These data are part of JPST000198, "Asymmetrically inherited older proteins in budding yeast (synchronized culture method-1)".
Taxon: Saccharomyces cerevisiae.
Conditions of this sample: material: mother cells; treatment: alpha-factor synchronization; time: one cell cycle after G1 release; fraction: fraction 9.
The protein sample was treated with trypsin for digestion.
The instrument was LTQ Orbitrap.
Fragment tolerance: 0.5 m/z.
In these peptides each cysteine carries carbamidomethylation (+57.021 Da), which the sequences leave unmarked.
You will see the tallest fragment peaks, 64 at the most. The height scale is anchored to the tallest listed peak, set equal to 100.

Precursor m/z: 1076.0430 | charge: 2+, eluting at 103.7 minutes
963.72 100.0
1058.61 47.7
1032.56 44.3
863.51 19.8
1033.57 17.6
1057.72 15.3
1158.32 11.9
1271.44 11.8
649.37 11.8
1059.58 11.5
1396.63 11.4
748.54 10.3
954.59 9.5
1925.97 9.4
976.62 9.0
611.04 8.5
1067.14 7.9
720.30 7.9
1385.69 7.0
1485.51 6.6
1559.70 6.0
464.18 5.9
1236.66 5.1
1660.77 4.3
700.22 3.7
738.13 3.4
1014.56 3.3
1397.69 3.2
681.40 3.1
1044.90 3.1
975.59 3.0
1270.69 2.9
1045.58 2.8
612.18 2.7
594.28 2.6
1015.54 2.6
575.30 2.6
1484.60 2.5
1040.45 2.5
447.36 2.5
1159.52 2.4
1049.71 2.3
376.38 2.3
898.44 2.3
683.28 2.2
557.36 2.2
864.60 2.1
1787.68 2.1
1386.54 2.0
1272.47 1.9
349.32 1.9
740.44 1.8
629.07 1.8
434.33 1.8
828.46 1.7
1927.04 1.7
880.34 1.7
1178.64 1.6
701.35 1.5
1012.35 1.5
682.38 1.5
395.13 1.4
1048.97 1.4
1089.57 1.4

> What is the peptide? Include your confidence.
QPPPATYCFLIDVSQSSIK - 99%

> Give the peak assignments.
* 434.33 = y4
* 575.30 = b6-17
* 649.37 = y6
* 748.54 = y7
* 863.51 = y8
* 864.60 = y8 isotope
* 898.44 = b8-17
* 954.59 = y17-18(2+)
* 963.72 = y17(2+)
* 976.62 = y9
* 1045.58 = b9-17
* 1067.14 = p-18(2+)
* 1236.66 = y11
* 1270.69 = b11-18
* 1271.44 = b11-17
* 1272.47 = b11-17 isotope
* 1385.69 = b12-18
* 1396.63 = y12
* 1397.69 = y12 isotope
* 1484.60 = b13-18
* 1559.70 = y13
* 1660.77 = y14
* 1787.68 = b16-17
* 1925.97 = y17
* 1927.04 = y17 isotope

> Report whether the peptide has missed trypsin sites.
Missed cleavages: none.

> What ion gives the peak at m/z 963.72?
Ion: y17(2+). m/z: 963.72. Corresponds to the last 17 residues (PPATYCFLIDVSQSSIK), charge 2+.

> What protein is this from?
Protein transport protein SEC24 (SEC24, P40482), residues 300 to 318.

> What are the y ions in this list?
y4, y6, y7, y8, y9, y11, y12, y13, y14 and y17.